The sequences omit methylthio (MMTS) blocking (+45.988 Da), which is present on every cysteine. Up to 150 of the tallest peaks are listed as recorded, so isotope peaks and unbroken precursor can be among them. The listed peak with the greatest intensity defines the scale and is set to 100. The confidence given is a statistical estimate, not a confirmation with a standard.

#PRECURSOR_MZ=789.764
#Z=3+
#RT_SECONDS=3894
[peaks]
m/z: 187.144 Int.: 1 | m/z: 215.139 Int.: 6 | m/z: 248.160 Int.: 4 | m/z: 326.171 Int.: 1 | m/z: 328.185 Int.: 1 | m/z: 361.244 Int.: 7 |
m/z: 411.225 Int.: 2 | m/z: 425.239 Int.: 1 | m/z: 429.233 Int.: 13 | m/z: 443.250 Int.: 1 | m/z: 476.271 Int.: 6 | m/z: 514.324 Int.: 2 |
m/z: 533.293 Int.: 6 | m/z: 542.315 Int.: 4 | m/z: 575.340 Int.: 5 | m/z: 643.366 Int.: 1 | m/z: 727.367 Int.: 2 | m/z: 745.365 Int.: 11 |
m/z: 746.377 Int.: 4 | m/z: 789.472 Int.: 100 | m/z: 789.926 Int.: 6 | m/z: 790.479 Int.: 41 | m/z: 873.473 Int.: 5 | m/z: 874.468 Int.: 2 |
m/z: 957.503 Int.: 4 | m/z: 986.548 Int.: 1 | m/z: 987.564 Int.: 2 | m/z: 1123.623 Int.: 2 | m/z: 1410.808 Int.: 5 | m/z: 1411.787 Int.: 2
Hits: {"KAVEEANSKPVEVIKPN(deam)GLSEK": "fairly high, 90%"}
Calculated monoisotopic mass: 2366.2693 Da
Matched intensity: 18%
Protein match: Endoplasmic reticulum transmembrane helix translocase (SPF1, P39986)
Location: 908-929
Protein's organism: Saccharomyces cerevisiae
Measured neutral mass: 2366.270 Da
Fragment annotation: 745.365 = y7; 533.293 = y5; 476.271 = y4; 873.473 = y8; 1410.808 = y13; 957.503 = b9; 727.367 = y7-H2O; 411.225 = b4-NH3; 986.548 = y9; 326.171 = int(PVE); 425.239 = int(PVEV); 328.185 = int(VEV)

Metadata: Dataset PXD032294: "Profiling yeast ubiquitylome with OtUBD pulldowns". The sample originates from Saccharomyces cerevisiae. The peptides come from proteins digested with trypsin. Acquired on Q Exactive.